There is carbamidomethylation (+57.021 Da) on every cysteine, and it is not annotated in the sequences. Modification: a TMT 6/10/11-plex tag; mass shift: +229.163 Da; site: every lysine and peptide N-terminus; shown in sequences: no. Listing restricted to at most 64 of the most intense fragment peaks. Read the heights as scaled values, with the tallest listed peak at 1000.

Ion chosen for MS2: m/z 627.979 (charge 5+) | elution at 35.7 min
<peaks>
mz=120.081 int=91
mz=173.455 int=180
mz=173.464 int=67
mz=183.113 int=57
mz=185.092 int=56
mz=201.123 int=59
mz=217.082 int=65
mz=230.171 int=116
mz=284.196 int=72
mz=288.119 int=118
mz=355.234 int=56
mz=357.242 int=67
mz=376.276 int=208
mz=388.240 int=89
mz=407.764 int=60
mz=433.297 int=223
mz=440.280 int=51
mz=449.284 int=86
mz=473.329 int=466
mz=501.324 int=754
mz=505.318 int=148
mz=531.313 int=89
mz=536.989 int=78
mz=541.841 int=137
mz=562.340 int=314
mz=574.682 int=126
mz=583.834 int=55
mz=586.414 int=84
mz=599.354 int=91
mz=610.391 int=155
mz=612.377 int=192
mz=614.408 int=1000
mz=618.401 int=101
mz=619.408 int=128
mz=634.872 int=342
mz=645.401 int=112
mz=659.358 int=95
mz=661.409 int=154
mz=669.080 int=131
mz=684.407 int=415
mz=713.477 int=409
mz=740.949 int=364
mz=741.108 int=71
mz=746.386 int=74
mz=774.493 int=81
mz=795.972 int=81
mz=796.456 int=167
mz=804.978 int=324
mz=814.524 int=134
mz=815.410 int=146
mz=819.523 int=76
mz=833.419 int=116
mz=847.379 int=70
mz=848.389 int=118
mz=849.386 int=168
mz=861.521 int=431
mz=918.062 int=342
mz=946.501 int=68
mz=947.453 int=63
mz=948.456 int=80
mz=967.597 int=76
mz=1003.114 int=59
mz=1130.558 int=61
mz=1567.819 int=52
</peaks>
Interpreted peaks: 376.276 (y(1) +K) | 473.329 (y(2) +P) | 610.391 (y(3) +H) | 541.841 (y(5)++ +KD) | 599.354 (y(6)++ +D) | 634.872 (y(7)++ +A) | 684.407 (y(8)++ +V) | 740.949 (y(9)++ +L) | 804.978 (y(10)++ +Q) | 536.989 (y(10)+++) | 861.521 (y(11)++ +L) | 574.682 (y(11)+++) | 918.062 (y(12)++ +L) | 612.377 (y(12)+++) | 967.597 (y(13)++ +V) | 645.401 (y(13)+++) | 1003.114 (y(14)++ +A) | 669.080 (y(14)+++) | 741.108 (y(16)+++ +SE) | 388.240 (b(2) +TG) | 501.324 (b(3) +I) | 614.408 (b(4) +I) | 713.477 (b(5) +V) | 814.524 (b(6) +T) | 795.972 (y(10)-H2O++) | 586.414 (a(4)) | 183.113 (int VT-H2O) | 201.123 (int VT) | 217.082 (int SE) | 284.196 (int GII) | 288.119 (int SEA) | 355.234 (int LLQ) | 659.358 (int ADKD) | 230.171 (whole tag)
Hits:
1. TGIIVTTSEAVLLQLVADKDHPK (secure)
Elemental formula: C133[13C]12H246N31[15N]3O41 | Calculated mass: 3134.8523 Da | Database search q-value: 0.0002 | Protein match: Isochorismatase domain-containing protein 1 (ISOC1, Q96CN7) | Location: 255-277 | Order not fixed by the main ion series: T1-G2, S8-E9, K19-D20

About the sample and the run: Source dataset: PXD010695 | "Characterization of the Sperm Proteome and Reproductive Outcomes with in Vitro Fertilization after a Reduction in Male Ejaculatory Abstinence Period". The sample comes from Homo sapiens. Experimental condition: material: sperm from semen; clinical group: normal. The protease here was trypsin. Fragment spectra were generated by HCD and measured on Orbitrap Fusion.